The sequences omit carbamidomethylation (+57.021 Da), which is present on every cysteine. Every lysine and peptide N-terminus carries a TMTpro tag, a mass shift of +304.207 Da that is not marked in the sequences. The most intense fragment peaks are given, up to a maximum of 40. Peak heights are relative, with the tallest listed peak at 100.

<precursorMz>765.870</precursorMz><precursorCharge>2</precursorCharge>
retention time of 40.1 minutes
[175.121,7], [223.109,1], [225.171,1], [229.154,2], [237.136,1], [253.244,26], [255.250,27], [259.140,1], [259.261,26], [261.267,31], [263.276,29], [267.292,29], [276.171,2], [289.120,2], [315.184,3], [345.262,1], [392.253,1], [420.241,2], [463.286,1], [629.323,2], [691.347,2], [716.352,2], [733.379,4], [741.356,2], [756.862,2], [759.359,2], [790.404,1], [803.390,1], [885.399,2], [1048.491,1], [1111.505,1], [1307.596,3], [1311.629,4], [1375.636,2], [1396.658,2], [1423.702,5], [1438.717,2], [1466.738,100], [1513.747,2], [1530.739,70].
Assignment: DSGSM[Oxidation]SLQETR (confidence 90%)
Mods: oxidation on M5; Calculated monoisotopic mass: 1529.7316 Da; Explained intensity: 24%; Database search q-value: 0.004
Peak annotations:
[175.121,7] = y1, [223.109,1] = ?, [225.171,1] = ?, [229.154,2] = ?, [237.136,1] = ?, [253.244,26] = ?, [255.250,27] = ?, [259.140,1] = y2-NH3, [259.261,26] = ?, [261.267,31] = ?, [263.276,29] = ?, [267.292,29] = ?, [276.171,2] = y2, [289.120,2] = ?, [315.184,3] = ?, [345.262,1] = ?, [392.253,1] = a1, [420.241,2] = b1, [463.286,1] = ?, [629.323,2] = y5-NH3, [691.347,2] = ?, [716.352,2] = y6-NH3, [733.379,4] = y6, [741.356,2] = ?, [756.862,2] = precursor-H2O^2, [759.359,2] = ?, [790.404,1] = ?, [803.390,1] = ?, [885.399,2] = b6, [1048.491,1] = ?, [1111.505,1] = y10, [1307.596,3] = ?, [1311.629,4] = ?, [1375.636,2] = ?, [1396.658,2] = ?, [1423.702,5] = ?, [1438.717,2] = ?, [1466.738,100] = ?, [1513.747,2] = ?, [1530.739,70] = precursor.

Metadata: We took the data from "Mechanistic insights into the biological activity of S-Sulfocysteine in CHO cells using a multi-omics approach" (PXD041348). Organism(s): Cricetulus griseus. The study examines how S-sulfocysteine, a cysteine derivative used in feeds, is taken up and metabolized by antibody-producing CHO-K1 GS cells during a fed-batch process. Cells fed cysteine or S-sulfocysteine were sampled over culture days for metabolomics and TMT-based proteomics. These runs are high-pH fractions of one TMT-multiplexed day-10 proteome sample. Experimental condition: run type: fraction series; strain: CHO-K1 GS; material: cells; extract: tryptic peptides, high pH reversed-phase fraction; fraction: fraction 1. Enzymatic digestion was performed using trypsin. Analysis was carried out on timsTOF Pro.